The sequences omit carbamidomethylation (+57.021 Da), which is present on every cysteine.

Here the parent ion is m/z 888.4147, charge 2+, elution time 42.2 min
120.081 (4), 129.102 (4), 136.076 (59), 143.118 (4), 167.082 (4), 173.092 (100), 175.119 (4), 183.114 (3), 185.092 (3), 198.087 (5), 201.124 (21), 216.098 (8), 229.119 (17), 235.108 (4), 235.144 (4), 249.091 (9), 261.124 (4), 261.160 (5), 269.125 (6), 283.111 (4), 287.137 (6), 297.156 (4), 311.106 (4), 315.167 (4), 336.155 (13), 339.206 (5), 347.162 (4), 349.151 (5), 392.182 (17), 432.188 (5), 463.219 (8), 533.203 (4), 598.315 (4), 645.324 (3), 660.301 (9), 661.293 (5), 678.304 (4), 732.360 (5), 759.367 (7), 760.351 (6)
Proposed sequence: DLYANTVLSGGTTM(ox)YPG, very likely
Mods: oxidation on M14; Calculated monoisotopic mass: 1774.8084 Da; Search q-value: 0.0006; Cleavage: one end was not made by the enzyme
Ion assignments:
- 136.076: imm Y
- 173.092: y2
- 198.087: internal-NT-H2O
- 201.124: a2
- 216.098: internal-NT
- 229.119: b2
- 235.108: internal-YA
- 249.091: internal-TM(ox)
- 261.124: internal-YP
- 269.125: internal-ANT-H2O
- 283.111: internal-M(ox)Y-CO
- 287.137: internal-ANT
- 297.156: internal-NTV-H2O
- 311.106: internal-M(ox)Y
- 315.167: internal-NTV
- 336.155: y3
- 349.151: internal-YAN
- 392.182: b3
- 463.219: b4
- 660.301: b6-H2O
- 678.304: b6
- 759.367: b7-H2O
- 760.351: b7-NH3

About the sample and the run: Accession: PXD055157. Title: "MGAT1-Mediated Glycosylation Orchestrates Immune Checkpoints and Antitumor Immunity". The sample derives from Homo sapiens. Conditions of this sample: strain: MDA-MB-468; material: cell lysate; extract: anti-Flag immunopurification, on-bead digest. Digestion of the proteins employed trypsin. Which instrument and fragmentation? Q Exactive Plus and HCD.